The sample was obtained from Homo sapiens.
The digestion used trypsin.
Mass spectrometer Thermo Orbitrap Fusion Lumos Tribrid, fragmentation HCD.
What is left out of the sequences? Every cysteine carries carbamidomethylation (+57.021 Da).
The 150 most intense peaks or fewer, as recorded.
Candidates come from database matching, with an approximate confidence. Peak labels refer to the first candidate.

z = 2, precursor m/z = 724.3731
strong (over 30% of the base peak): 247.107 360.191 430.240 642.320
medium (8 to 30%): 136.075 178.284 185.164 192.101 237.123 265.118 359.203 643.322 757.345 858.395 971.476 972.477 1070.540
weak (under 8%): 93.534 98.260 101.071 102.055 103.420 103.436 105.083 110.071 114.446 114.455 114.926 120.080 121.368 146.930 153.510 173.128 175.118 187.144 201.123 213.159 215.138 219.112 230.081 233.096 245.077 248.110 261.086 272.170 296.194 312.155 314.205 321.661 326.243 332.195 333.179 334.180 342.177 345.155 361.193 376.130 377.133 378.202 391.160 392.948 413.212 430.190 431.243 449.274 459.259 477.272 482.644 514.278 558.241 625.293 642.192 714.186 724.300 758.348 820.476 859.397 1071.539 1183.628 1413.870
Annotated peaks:
175.118,y1
359.203,y3
430.240,y4
642.320,y6
321.661,y6^2
757.345,y7
858.395,y8
971.476,y9
1070.540,y10
1183.628,y11
265.118,b2
378.202,b3
477.272,b4
342.177,y3-NH3
413.212,y4-NH3
625.293,y6-NH3
247.107,b2-H2O
360.191,b3-H2O
459.259,b4-H2O
237.123,a2
449.274,a4
185.164,int(LV-CO)
187.144,int(TL-CO)
213.159,int(LV)
215.138,int(TL)
296.194,int(TLV-H2O)
314.205,int(TLV)
326.243,int(LVL)
136.075,imm. Y
248.110,b2-H2O isotope
361.193,b3-H2O isotope
431.243,y4 isotope
643.322,y6 isotope
758.348,y7 isotope
859.397,y8 isotope
972.477,y9 isotope
1071.539,y10 isotope
Putative peptide: YTLVLTDPDAPSR (prob. 0.99)
Calculated mass: 1446.7355 Da; Precursor mass error: -2.6 ppm; Matched intensity: 82%; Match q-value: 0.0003; Species: Homo sapiens; Precursor neutral mass: 1446.732 Da; Residues whose order the peaks leave open: Y1-T2, P8-D9, P11-S12